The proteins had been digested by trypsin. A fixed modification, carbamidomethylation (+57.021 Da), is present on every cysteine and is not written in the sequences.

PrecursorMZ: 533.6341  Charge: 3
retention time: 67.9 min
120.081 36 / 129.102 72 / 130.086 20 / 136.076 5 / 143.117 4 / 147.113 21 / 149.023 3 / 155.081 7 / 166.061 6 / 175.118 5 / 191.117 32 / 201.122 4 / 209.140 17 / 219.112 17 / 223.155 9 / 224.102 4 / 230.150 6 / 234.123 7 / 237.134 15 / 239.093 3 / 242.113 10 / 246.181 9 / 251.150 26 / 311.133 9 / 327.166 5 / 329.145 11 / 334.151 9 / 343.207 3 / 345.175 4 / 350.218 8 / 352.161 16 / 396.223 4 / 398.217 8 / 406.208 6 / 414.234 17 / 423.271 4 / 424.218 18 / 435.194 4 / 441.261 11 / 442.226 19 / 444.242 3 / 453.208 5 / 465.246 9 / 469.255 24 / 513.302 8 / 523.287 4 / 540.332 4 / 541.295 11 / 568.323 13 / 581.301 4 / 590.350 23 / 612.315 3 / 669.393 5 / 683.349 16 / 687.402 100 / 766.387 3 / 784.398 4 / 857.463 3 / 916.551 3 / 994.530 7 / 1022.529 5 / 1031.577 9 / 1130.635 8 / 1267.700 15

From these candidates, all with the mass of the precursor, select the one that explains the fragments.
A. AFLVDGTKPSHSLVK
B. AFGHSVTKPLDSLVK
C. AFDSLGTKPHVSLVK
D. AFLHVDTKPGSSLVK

D.

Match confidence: 99%
Interpreted peaks:
y7	687.402
y1-H2O	129.102
imm. F	120.081
a2	191.117
int LH	251.150
b4	469.255
y6	590.350
y1	147.113
y1-NH3	130.086
int DTKP	442.226
b2	219.112
int HV-CO	209.140
b6	683.349
int HVD	352.161
int HV	237.134
y12	1267.700
b5	568.323
a4	441.261
int PGSSLV	541.295
int PGSS	329.145
int PGS	242.113
int LHVD	465.246
y2	246.181
y10	1031.577
int LH-CO	223.155
y11	1130.635
int FLH	398.217
int LHV	350.218
int PG	155.081
int TK	230.150
y7-H2O	669.393
int DTK-H2O	327.166
int HVDT	453.208
b7	784.398
int DTK	345.175
a5	540.332
int PGS-H2O	224.102
int SL	201.122
b7-H2O	766.387
int VDTK	444.242
y9	916.551